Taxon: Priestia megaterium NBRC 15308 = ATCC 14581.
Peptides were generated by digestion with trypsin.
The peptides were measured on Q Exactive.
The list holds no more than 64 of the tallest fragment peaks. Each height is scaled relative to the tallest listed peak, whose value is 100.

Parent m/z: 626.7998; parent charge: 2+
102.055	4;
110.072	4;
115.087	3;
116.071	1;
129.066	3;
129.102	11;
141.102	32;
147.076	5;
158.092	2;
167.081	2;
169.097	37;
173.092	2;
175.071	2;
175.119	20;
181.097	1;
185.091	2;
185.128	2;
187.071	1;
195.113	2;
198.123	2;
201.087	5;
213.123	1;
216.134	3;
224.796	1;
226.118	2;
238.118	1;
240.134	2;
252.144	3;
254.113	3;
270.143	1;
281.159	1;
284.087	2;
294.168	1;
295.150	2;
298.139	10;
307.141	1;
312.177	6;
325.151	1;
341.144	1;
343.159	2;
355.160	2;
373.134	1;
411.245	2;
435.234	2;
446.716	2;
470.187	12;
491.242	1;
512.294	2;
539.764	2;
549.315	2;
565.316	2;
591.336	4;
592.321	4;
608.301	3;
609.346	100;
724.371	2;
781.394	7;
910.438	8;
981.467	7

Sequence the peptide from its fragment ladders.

From precursor m/z 626.7998 and charge 2+, the neutral mass comes to 1251.585 Da.

y ladder, read from the C-terminal end, beginning with water plus a proton (19.018):
y1 175.119: +156.101 = R
y2 312.177: +137.058 = H
y3 411.245: +99.068 = V
y4 512.294: +101.049 = T
y5 609.346: +97.052 = P
y6 724.371: +115.025 = D
y7 781.394: +57.023 = G
y8 910.438: +129.044 = E
y9 981.467: +71.029 = A
What remains between the final y ion and the whole peptide (MH+)? 271.13 = a gap that could be D + R

The b series goes from the N-terminus, and its starting value is a proton (1.007):
b2 175.071: +174.064 = a gap that could be A + C, or S + S
b4 343.159: +168.088 = a gap that could be A + P

Joining the ladders at b 175.071 and y 981.467: 97.06 = P

What the steps support is <gap 174.064>PAEGDPTVHR; they leave the rest open.

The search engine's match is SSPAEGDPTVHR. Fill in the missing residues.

Gap 174.064 -> SS (174.064)
Peptide mass: 1251.584 Da (calculated).

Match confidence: secure, 99%
Fragment assignments:
y5 609.35
int PA 169.10
int PA-CO 141.10
y1 175.12
int PAEGD 470.19
int PAE 298.14
y8 910.44
y7 781.39
y9 981.47
y2 312.18
int AE 201.09
a2 147.08
immonium H 110.07
y5-NH3 592.32
immonium E 102.06
y5-H2O 591.34
b3-H2O 254.11
b2 175.07
y3 411.25
y10^2+ 539.76
int AE-CO 173.09
y4 512.29
y2-NH3 295.15
int PTVH 435.23
int SP-H2O 167.08
y1-NH3 158.09
int SP 185.09
int PAEG 355.16
y8-H2O^2+ 446.72
b4 343.16
y6 724.37
int AEGD 373.13
y2-H2O 294.17
y9^2+ 491.24
b4-H2O 325.15
int EG 187.07